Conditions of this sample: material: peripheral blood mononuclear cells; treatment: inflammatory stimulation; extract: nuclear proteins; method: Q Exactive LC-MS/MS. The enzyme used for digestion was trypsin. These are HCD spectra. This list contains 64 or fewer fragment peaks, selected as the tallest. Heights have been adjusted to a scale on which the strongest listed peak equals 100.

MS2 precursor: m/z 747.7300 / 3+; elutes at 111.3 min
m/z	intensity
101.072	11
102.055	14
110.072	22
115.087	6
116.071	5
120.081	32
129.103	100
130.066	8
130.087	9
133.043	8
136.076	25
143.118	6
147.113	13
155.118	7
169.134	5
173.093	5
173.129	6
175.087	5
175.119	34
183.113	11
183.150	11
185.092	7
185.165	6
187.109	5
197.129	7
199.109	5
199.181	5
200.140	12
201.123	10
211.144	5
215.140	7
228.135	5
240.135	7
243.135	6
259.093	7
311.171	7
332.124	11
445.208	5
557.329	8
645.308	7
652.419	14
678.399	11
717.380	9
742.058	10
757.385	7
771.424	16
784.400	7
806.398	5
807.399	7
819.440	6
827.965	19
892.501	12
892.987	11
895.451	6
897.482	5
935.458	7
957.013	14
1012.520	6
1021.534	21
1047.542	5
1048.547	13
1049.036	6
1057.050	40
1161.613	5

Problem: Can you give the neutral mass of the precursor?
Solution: That works out to 2240.168 Da: (m/z − 1.00728) × 3.

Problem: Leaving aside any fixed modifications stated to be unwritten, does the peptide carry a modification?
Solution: No, none to report.

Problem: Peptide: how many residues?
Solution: It contains 19 residues.

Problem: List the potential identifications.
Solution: KAEEELGELEAKLNENLRR (99%)

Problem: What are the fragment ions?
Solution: y1 at 175.119, y9 2+ at 557.329, y11 2+ at 678.399, y13 2+ at 771.424, y14 2+ at 827.965, y15 2+ at 892.501, y16 2+ at 957.013, y17 2+ at 1021.534, y18 2+ at 1057.050, b2 at 200.140, b7 at 757.385, y6-NH3 at 784.400, y7-NH3 at 897.482, y17-H2O 2+ at 1012.520, y18-NH3 2+ at 1048.547, b2-NH3 at 183.113, b3-H2O at 311.171, prec-NH3 3+ at 742.058, Imm-E at 102.055

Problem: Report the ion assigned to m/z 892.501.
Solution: Ion: y15 2+. m/z: 892.501. Corresponds to the last 15 residues (ELGELEAKLNENLRR), charge 2+.

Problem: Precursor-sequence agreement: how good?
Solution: With a calculated m/z of 747.7326, the error comes to -3.5 ppm.

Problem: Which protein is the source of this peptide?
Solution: Structural maintenance of chromosomes protein 3 (SMC3, Q9UQE7), residues 684 to 702.